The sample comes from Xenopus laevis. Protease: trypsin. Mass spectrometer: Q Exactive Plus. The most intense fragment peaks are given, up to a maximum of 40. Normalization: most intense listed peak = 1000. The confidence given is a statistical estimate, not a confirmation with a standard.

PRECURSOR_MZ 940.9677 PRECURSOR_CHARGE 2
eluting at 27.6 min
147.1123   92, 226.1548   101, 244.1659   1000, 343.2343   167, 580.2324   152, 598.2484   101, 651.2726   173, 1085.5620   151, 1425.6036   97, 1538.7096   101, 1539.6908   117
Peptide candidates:
1. [-17.0265]-QEQQTAKPSEDEAIVPK (highly likely, 90%)
Residues the ladder does not order: Q1-T5, A6-A13
Annotated peaks: 147.1123: y1, 226.1548: y2-H2O, 244.1659: y2, 343.2343: y3, 580.2324: b5-H2O, 598.2484: b5, 651.2726: b6-H2O, 1425.6036: b13, 1538.7096: b14